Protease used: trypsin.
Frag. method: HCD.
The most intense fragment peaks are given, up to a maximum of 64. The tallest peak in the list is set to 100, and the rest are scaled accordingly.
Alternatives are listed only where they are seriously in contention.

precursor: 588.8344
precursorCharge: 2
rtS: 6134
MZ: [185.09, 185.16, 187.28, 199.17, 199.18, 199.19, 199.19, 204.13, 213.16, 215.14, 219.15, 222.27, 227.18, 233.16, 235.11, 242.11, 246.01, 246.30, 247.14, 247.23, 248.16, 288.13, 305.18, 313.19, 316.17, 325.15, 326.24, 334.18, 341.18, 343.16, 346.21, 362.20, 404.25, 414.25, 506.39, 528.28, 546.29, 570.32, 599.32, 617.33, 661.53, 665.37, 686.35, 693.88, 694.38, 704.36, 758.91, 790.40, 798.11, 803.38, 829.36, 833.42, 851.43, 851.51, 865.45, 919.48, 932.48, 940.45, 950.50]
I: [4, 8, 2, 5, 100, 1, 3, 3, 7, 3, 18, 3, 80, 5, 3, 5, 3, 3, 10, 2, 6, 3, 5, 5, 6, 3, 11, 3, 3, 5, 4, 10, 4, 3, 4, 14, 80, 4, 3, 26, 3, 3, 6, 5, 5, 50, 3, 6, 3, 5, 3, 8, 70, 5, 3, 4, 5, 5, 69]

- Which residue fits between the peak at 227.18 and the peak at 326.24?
  The spacing comes out at 99.06. That corresponds to valine (V), residue mass 99.07.

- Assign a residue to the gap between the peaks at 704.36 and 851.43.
  Peak-to-peak difference 147.07; matches phenylalanine (F), residue mass 147.07.

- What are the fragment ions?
  int(PS) at 185.09; int(IV-CO) at 185.16; a2 at 199.18; y2 at 204.13; int(IV) at 213.16; int(VF-CO) at 219.15; b2 at 227.18; int(FS) at 235.11; int(PSG) at 242.11; int(VF) at 247.14; y3 at 305.18; int(VFS-H2O) at 316.17; b3 at 326.24; int(VFS) at 334.18; int(SAPS) at 343.16; y4 at 362.20; y6-H2O at 528.28; y6 at 546.29; y7-H2O at 599.32; y7 at 617.33; y8-H2O at 686.35; y8 at 704.36; y9-H2O at 833.42; y9 at 851.43; y10-H2O at 932.48; y10 at 950.50

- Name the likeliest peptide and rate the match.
  LIVFSAPSGTGK (99%)

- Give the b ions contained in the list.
  b2 and b3.